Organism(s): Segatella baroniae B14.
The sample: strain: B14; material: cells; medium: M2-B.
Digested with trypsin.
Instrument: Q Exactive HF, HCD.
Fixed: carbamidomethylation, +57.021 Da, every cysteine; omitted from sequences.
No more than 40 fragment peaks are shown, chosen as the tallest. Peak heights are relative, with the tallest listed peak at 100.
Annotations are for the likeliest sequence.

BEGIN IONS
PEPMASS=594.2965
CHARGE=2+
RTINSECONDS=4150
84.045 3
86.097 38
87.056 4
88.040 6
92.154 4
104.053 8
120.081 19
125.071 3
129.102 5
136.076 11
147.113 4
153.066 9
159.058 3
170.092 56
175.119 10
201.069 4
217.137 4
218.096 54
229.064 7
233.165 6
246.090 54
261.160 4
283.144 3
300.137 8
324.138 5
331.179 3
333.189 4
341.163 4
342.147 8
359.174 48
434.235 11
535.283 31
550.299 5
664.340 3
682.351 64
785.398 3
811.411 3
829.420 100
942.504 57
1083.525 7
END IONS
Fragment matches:
  829.420 y7
  682.351 y6
  942.504 y8
  218.096 a2
  246.090 b2
  359.174 b3
  86.097 imm. L/I
  535.283 y5
  120.081 imm. F
  434.235 y4
  175.119 y1
  342.147 b3-NH3
  104.053 imm. M
  229.064 b2-NH3
  233.165 internal-LF-CO
  341.163 b3-H2O
  87.056 a1
  261.160 internal-LF
  333.189 y3
  664.340 y6-H2O
  331.179 a3
  811.411 y7-H2O
Rank 1: NMLFFTTTGR
Conf.: 0.99
Mods: none | Elemental formula: C53H82N14O15S | Theoretical neutral mass: 1186.5805 Da | Share of listed intensity explained: 79% | Species: Segatella baroniae | Observed mass: 1186.578 Da | Order not shown by the fragments: N1-M2, T8-G9